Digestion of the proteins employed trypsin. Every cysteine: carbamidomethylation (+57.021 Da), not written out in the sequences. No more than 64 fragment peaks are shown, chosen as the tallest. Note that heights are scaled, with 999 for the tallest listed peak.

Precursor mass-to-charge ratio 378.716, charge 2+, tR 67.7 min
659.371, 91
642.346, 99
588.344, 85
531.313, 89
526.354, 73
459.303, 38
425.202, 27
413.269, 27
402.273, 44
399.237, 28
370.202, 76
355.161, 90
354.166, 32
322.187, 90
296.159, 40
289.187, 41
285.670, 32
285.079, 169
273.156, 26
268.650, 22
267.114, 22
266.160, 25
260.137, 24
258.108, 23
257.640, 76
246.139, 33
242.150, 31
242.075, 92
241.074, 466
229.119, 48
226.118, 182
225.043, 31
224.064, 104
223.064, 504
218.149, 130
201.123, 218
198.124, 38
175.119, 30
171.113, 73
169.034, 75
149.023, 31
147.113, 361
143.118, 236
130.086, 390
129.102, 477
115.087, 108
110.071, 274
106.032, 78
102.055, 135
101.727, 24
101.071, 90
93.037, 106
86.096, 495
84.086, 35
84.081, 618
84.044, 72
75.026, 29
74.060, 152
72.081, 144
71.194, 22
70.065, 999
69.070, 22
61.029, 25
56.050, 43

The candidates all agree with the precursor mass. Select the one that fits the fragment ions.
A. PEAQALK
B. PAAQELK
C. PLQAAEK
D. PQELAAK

Option D: PQELAAK. b and y ions matched: 2 for A, 3 for B, 2 for C and 9 for D.

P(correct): 0.99
Annotation:
* 147.113 = y1
* 218.149 = y2
* 289.187 = y3
* 402.273 = y4
* 531.313 = y5
* 266.160 = y5++
* 659.371 = y6
* 226.118 = b2
* 355.161 = b3
* 129.102 = y1-H2O
* 130.086 = y1-NH3
* 201.123 = y2-NH3
* 642.346 = y6-NH3
* 198.124 = a2
* 370.202 = precursor-NH3++
* 258.108 = int. QE
* 70.065 = P immonium
* 84.044 = E-H2O immonium
* 84.081 = K-NH3 immonium
* 86.096 = L/I immonium
* 101.071 = Q immonium
* 102.055 = E immonium